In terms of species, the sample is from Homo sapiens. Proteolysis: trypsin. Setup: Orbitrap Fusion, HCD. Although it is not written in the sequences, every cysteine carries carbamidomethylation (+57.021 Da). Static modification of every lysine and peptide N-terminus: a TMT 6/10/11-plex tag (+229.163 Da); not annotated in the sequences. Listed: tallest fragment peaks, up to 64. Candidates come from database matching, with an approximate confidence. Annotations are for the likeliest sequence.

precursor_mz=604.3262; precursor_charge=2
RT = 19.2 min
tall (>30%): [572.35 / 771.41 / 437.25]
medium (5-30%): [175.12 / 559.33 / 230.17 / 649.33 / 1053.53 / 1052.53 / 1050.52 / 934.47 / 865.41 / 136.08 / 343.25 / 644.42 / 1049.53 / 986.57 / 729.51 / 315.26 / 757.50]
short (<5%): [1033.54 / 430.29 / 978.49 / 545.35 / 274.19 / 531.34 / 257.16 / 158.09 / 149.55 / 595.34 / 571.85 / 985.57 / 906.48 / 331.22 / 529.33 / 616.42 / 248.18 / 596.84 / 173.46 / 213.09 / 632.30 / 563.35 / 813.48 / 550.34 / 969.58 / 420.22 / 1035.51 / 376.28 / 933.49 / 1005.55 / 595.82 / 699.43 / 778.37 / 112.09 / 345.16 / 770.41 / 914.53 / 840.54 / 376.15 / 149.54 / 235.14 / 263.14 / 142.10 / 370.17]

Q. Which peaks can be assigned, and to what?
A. 175.12 is y1, 274.19 is y2, 437.25 is y3, 649.33 is y5, 778.37 is y6, 865.41 is y7, 343.25 is b1, 430.29 is b2, 559.33 is b3, 771.41 is b5, 934.47 is b6, 1033.54 is b7, 158.09 is y1-17, 257.16 is y2-17, 420.22 is y3-17, 632.30 is y5-17, 315.26 is a1, 531.34 is a3, 906.48 is a6, 1005.55 is a7, 213.09 is int. PD, 235.14 is int. YV-28, 263.14 is int. YV, 376.15 is int. PDY, 112.09 is imm. R-17, 136.08 is imm. Y, 230.17 is whole tag

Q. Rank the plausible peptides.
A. LSEPDYVR
P(correct): 90%

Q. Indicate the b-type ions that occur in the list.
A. b1, b2, b3, b5, b6 and b7.